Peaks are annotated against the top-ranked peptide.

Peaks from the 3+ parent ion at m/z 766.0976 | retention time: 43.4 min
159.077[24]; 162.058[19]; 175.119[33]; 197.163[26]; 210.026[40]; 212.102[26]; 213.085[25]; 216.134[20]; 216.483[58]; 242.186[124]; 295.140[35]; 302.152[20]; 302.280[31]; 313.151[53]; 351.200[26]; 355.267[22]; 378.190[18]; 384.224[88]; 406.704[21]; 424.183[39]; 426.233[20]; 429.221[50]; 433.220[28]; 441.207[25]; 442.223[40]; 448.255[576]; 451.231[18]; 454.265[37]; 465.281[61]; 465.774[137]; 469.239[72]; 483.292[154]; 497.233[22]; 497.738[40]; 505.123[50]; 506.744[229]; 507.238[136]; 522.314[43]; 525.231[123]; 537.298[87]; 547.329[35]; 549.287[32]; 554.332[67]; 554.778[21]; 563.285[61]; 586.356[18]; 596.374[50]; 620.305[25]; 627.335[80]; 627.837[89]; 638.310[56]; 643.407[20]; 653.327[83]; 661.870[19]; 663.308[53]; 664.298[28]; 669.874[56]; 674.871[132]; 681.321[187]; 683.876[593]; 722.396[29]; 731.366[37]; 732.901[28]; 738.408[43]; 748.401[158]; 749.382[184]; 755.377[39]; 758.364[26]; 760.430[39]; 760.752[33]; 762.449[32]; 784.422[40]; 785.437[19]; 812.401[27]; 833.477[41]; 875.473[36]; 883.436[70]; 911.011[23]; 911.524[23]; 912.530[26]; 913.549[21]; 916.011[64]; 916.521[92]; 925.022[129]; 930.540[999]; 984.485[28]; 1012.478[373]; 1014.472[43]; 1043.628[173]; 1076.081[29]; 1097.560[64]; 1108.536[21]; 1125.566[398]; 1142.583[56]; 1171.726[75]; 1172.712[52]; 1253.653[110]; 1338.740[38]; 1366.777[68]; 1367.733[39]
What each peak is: 351.200 (y3), 448.255 (y4), 547.329 (y5), 762.449 (y7), 833.477 (y8), 930.540 (y9), 465.774 (y9++), 1043.628 (y10), 522.314 (y10++), 1171.726 (y11), 586.356 (y11++), 159.077 (b2), 429.221 (b4), 755.377 (b7), 378.190 (b7++), 812.401 (b8), 406.704 (b8++), 883.436 (b9), 442.223 (b9++), 1012.478 (b10), 506.744 (b10++), 1125.566 (b11), 563.285 (b11++), 1253.653 (b12), 627.335 (b12++), 683.876 (b13++), 875.473 (b17++), 925.022 (b18++), 912.530 (y9-H2O), 433.220 (b9-H2O++), 497.738 (b10-H2O++), 1108.536 (b11-NH3), 554.778 (b11-NH3++), 674.871 (b13-H2O++), 916.011 (b18-H2O++), 984.485 (a10), 760.430 (precursor-NH3+++), 212.102 (int. NP), 216.134 (int. SK), 242.186 (int. IK), 302.152 (int. PGF), 384.224 (int. PASK), 441.207 (int. NPQT), 483.292 (int. PASKV), 627.837 (b12++ M+1), 916.521 (b18-H2O++ M+1)
Interpretation: TGRNPQTGAEIKIPASKVPGFK, secure, 99%
Elemental formula: C102H170N30O30
Backbone bonds with an ion: 14 of 21
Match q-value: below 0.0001
Neutral mass: 2295.271 Da
Order not shown by the fragments: T1-G2, R3-N4, P5-T7, S16-K17, G20-K22

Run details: Digestion: trypsin. Instrument: Q Exactive HF-X (fragmentation by HCD).